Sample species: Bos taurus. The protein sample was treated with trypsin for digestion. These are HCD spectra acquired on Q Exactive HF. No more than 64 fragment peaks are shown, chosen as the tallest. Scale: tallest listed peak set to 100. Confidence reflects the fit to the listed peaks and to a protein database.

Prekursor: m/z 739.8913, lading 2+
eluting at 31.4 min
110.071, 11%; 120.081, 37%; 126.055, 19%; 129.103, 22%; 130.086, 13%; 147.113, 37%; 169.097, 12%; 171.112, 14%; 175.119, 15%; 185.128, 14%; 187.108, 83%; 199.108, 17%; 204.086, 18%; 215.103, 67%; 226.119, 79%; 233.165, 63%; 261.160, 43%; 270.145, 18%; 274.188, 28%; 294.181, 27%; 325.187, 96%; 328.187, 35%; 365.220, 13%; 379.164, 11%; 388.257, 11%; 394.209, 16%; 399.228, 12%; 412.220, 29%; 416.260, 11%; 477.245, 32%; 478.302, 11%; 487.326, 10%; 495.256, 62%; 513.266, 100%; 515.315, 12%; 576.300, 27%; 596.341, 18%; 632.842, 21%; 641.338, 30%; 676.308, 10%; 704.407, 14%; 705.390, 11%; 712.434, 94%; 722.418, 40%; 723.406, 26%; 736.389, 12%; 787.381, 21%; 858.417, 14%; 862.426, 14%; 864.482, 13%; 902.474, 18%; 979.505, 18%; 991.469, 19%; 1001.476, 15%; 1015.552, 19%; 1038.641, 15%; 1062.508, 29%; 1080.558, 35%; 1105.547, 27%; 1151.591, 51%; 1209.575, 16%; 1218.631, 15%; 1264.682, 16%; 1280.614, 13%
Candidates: {"DVIATDKEEIAFK": 0.99}
Elemental formula: C66H107N15O23
Precursor mass error: +1.1 ppm
Matched intensity: 32%
Cleavages seen: 10 of 12
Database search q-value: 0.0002
From protein: Malate dehydrogenase, cytoplasmic (MDH1, Q3T145)
Position in protein: 67-79
Order not shown by the fragments: D1-V2
Peak assignments:
mz,ion
187.108,a2+
215.103,b2+
1151.591,y10+
147.113,y1+
120.081,imm F
328.187,b3+
1080.558,y9+
294.181,y2+
576.300,y10++
129.103,y1-H2O+
632.842,y11++
979.505,y8+
1264.682,y11+
1001.476,b9+
864.482,y7+
130.086,y1-NH3+
365.220,y3+
399.228,b4+
736.389,y6+
478.302,y4+
Likely also present: TPAFAESVTEGDVR, charge 2, m/z 739.85; its peaks: y1+ 175.119, b2+ 199.108, b3+ 270.145, y2+ 274.188, y8+ 862.426, y9+ 991.469, y10+ 1062.508, y11+ 1209.575, y12+ 1280.614